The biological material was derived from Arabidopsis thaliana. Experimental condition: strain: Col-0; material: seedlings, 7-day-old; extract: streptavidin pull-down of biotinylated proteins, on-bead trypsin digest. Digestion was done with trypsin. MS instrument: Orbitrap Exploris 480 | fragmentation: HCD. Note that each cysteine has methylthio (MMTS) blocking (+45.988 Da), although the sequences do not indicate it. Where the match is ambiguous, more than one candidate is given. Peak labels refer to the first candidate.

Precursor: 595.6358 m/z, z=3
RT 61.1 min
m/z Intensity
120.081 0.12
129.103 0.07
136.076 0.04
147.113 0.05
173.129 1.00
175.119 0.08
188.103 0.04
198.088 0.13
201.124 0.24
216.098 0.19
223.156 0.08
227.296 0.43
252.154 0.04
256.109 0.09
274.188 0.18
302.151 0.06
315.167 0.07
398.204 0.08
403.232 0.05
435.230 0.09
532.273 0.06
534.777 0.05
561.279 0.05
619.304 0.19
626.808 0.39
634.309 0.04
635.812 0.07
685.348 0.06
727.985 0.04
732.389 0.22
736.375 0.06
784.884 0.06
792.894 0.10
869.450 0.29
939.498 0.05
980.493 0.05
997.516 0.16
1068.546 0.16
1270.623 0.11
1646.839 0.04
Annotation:
  175.119 y1
  274.188 y2
  403.232 y3
  532.273 y4
  619.304 y5
  732.389 y6
  869.450 y7
  435.230 y7 2+
  997.516 y8
  1068.546 y9
  534.777 y9 2+
  1270.623 y10
  635.812 y10 2+
  685.348 y11 2+
  792.894 y13 2+
  201.124 b2
  315.167 b3
  626.808 y10-H2O 2+
  398.204 b4-H2O
  173.129 a2
  188.103 int(NT-CO)
  198.088 int(NT-H2O)
  216.098 int(NT)
  302.151 int(VW(+15.99))
Top candidate: SLNTVW(+15.99)AQHLSEEVR
Confidence: high
Other possibilities: none in contention
Modified residues: oxidation on W6
Formula: C77H121N23O26
Theoretical neutral mass: 1783.8853 Da
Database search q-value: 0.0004
Precursor neutral mass: 1783.886 Da
Residues the ladder does not order: S1-L2